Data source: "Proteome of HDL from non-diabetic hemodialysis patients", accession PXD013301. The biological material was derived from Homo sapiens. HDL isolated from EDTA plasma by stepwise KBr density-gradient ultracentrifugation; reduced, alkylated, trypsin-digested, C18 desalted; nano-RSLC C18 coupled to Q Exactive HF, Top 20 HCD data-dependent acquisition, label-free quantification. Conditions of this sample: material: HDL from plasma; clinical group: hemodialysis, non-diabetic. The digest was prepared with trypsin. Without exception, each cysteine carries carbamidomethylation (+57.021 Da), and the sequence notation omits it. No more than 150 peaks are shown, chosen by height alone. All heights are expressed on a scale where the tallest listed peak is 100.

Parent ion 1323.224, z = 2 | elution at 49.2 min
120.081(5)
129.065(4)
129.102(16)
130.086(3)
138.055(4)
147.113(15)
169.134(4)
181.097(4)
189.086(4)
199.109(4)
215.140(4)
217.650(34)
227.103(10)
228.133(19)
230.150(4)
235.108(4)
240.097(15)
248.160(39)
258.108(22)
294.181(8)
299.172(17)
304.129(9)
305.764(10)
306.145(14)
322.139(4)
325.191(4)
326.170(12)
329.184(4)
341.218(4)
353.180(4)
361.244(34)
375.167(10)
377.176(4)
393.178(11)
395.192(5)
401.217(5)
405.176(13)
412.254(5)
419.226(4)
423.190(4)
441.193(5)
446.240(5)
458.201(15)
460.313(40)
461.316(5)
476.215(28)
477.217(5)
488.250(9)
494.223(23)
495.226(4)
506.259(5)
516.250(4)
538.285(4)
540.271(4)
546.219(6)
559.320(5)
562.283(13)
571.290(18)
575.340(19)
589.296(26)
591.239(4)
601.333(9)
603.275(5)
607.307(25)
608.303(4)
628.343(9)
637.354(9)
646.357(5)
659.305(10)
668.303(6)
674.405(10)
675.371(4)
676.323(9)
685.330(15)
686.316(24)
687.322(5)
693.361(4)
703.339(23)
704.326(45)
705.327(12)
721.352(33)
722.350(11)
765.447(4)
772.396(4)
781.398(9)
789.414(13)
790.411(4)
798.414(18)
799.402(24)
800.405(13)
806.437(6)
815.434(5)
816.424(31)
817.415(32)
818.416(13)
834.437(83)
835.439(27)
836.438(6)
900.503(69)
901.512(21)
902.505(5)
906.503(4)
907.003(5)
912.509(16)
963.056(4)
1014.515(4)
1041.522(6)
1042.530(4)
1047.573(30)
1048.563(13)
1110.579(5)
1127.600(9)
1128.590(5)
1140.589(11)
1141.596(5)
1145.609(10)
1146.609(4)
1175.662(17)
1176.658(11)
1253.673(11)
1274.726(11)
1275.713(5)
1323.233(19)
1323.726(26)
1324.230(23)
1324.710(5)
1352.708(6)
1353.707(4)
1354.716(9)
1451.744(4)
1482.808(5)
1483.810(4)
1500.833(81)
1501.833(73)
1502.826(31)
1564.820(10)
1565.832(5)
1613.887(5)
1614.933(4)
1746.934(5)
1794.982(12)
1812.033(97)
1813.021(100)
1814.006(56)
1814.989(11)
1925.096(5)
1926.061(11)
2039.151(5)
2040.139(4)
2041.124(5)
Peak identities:
m/z 147.113: y1 +K
m/z 248.160: y2 +T
m/z 361.244: y3 +L
m/z 460.313: y4 +V
m/z 575.340: y5 +D
m/z 674.405: y6 +V
m/z 900.503: y8 +PE
m/z 1047.573: y9 +F
m/z 1175.662: y10 +K
m/z 1274.726: y11 +V
m/z 1500.833: y13 +PE
m/z 1812.033: y16 +PTL
m/z 906.503: y16++
m/z 1925.096: y17 +L
m/z 963.056: y17++
m/z 2039.151: y18 +N
m/z 189.086: b2 +TS
m/z 423.190: b4 +SF
m/z 494.223: b5 +A
m/z 607.307: b6 +L
m/z 721.352: b7 +N
m/z 834.437: b8 +L
m/z 1145.609: b11 +PTL
m/z 129.102: y1-H2O
m/z 130.086: y1-NH3
m/z 230.150: y2-H2O
m/z 1482.808: y13-H2O
m/z 1794.982: y16-NH3
m/z 258.108: b3-H2O
m/z 405.176: b4-H2O
m/z 476.215: b5-H2O
m/z 589.296: b6-H2O
m/z 703.339: b7-H2O
m/z 704.326: b7-NH3
m/z 816.424: b8-H2O
m/z 817.415: b8-NH3
m/z 1014.515: b10-H2O
m/z 1127.600: b11-H2O
m/z 395.192: a4
m/z 693.361: a7
m/z 806.437: a8
m/z 1323.233: precursor++
m/z 181.097: int. PT-H2O
m/z 199.109: int. PT
m/z 215.140: int. TL
m/z 227.103: int. PE
m/z 228.133: int. LN
m/z 235.108: int. SF
m/z 299.172: int. ALN
m/z 304.129: int. SSF-H2O
m/z 306.145: int. SFA
m/z 322.139: int. SSF
m/z 326.170: int. PEV
m/z 341.218: int. LNL
m/z 393.178: int. SSFA
m/z 412.254: int. ALNL
m/z 419.226: int. SFAL
m/z 446.240: int. FALN
m/z 538.285: int. PTLPE
m/z 601.333: int. PEVKF
m/z 637.354: int. PTLPEV
m/z 120.081: Imm-F
m/z 461.316: y4 M+1
m/z 477.217: b5-H2O M+1
m/z 495.226: b5 M+1
m/z 705.327: b7-NH3 M+1
m/z 722.350: b7 M+1
m/z 818.416: b8-NH3 M+1
m/z 835.439: b8 M+1
m/z 836.438: b8 M+2
m/z 901.512: y8 M+1
m/z 907.003: y16++ M+1
m/z 1146.609: b11 M+1
m/z 1176.658: y10 M+1
m/z 1323.726: precursor++ M+1
m/z 1324.230: precursor++ M+2
m/z 1483.810: y13-H2O M+1
m/z 1501.833: y13 M+1
m/z 1502.826: y13 M+2
m/z 1813.021: y16 M+1
m/z 2040.139: y18 M+1
Assignment: TSSFALNLPTLPEVKFPEVDVLTK, confident, 99%
Modified residues: none
Formula: C123H197N27O37
Matched intensity: 71%
Bond coverage: 17 of 23
Protein: Apolipoprotein B-100 (APOB, P04114)
Species: Homo sapiens